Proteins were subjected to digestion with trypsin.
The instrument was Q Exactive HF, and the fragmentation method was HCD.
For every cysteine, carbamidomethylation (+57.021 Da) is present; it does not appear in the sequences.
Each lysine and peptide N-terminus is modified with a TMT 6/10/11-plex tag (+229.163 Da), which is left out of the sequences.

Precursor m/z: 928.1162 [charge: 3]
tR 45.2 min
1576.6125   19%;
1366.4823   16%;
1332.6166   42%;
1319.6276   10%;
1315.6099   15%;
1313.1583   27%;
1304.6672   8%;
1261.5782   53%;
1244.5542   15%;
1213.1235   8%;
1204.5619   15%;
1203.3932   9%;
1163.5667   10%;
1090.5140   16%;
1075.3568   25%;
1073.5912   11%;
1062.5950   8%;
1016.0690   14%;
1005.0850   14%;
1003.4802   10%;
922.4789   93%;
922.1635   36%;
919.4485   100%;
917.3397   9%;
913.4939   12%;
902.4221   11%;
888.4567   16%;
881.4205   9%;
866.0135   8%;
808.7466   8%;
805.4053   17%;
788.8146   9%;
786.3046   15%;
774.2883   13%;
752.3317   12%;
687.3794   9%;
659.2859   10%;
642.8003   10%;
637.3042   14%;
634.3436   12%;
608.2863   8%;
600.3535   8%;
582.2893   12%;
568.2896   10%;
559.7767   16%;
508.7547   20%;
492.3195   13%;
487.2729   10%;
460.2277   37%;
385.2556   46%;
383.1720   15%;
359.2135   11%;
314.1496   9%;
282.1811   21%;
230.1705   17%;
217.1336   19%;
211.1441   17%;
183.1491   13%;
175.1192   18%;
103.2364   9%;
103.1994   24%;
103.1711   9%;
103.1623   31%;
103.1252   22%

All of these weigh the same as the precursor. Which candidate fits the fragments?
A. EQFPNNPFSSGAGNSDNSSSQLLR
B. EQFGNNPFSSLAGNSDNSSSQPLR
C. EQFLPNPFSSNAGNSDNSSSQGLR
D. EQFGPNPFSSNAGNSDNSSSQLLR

Candidate B: EQFGNNPFSSLAGNSDNSSSQPLR. b and y ions matched in the spectrum: 4 for A, 16 for B, 4 for C and 4 for D.

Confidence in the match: 99%
Annotated peaks: 175.12: y(1), 230.17: cleaved tag, 359.21: b(1), 385.26: y(3), 487.27: b(2), 600.35: y(5), 634.34: b(3), 687.38: y(6), 805.41: b(5), 888.46: y(8), 902.42: b(6)-NH3, 919.45: b(6), 1003.48: y(9), 1090.51: y(10), 1163.57: b(8), 1204.56: y(11), 1244.55: y(12)-NH3, 1261.58: y(12), 1319.63: b(10)-H2O, 1332.62: y(13)